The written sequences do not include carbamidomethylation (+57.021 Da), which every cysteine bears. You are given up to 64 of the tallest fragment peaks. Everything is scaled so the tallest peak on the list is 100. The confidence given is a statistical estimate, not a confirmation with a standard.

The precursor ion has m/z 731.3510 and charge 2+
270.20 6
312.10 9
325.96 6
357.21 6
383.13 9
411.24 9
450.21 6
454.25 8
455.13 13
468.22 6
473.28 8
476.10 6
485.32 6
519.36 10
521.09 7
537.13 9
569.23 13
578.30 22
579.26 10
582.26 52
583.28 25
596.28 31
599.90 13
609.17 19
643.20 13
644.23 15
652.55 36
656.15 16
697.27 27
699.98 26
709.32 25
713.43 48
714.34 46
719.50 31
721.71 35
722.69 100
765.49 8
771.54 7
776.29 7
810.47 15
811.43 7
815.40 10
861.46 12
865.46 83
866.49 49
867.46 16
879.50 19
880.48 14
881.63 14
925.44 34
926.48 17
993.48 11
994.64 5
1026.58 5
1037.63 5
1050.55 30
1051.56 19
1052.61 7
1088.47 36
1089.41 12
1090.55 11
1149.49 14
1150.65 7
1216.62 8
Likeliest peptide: TGSQYDIQDAIDK[Label:13C(6)15N(2)], probability 99%
Share of listed intensity explained: 30% | Bonds covered: 10 of 12 | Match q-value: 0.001 | Protein match: Desmoplakin (DSP, P15924) | Location: 2524-2536 | Organism: Homo sapiens | Neutral mass: 1460.687 Da
Ion assignments:
270.20 6 y2
312.10 9 none
325.96 6 none
357.21 6 b4-NH3
383.13 9 y3
411.24 9 none
450.21 6 none
454.25 8 y4
455.13 13 none
468.22 6 none
473.28 8 none
476.10 6 none
485.32 6 none
519.36 10 b5-H2O
521.09 7 none
537.13 9 b5
569.23 13 y5
578.30 22 none
579.26 10 none
582.26 52 none
583.28 25 none
596.28 31 none
599.90 13 none
609.17 19 none
643.20 13 none
644.23 15 none
652.55 36 y11²⁺
656.15 16 none
697.27 27 y6
699.98 26 none
709.32 25 none
713.43 48 none
714.34 46 none
719.50 31 none
721.71 35 none
722.69 100 precursor-H2O²⁺
765.49 8 b7
771.54 7 none
776.29 7 none
810.47 15 y7
811.43 7 y7 iso1
815.40 10 none
861.46 12 none
865.46 83 none
866.49 49 none
867.46 16 none
879.50 19 none
880.48 14 none
881.63 14 none
925.44 34 y8
926.48 17 y8 iso1
993.48 11 none
994.64 5 none
1026.58 5 none
1037.63 5 none
1050.55 30 none
1051.56 19 none
1052.61 7 none
1088.47 36 y9
1089.41 12 y9 iso1
1090.55 11 none
1149.49 14 none
1150.65 7 none
1216.62 8 y10

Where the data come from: Sample species: Homo sapiens. Proteins were digested with trypsin. Instrument used: LTQ Orbitrap Elite. Low-resolution MS/MS; allow 0.5 m/z on fragment masses.